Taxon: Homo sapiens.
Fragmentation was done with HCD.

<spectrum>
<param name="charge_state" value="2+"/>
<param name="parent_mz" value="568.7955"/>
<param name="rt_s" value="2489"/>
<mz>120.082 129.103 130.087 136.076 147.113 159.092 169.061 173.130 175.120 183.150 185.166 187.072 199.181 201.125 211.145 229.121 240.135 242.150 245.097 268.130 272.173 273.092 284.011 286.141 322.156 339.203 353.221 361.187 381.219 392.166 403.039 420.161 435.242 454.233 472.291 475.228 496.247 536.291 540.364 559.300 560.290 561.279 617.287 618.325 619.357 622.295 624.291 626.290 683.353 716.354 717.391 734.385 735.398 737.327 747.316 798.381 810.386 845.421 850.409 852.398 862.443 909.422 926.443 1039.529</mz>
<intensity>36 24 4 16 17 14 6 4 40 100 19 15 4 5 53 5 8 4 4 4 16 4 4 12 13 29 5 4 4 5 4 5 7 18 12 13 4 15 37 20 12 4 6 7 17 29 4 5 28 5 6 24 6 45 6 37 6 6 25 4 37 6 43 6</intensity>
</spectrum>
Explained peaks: 120.082 [immonium F], 175.120 [y_1+], 183.150 [a_2+], 211.145 [b_2+], 242.150 [internal-LQ], 322.156 [y_2+], 339.203 [b_3+], 435.242 [y_3+], 454.233 [b_4+], 472.291 [y_4-CH4SO+], 536.291 [y_4+], 619.357 [y_5-CH4SO+], 683.353 [y_5+], 734.385 [y_6-CH4SO+], 798.381 [y_6+], 862.443 [y_7-CH4SO+], 909.422 [y_7-NH3+], 926.443 [y_7+], 1039.529 [y_8+]
Possible sequences:
- PLQDFTLM(+15.99)R, firm
Error: +6.0 ppm; Explained intensity: 53%; Bond coverage: 8 of 8; Measured neutral mass: 1135.576 Da; Stretches of unproven order: none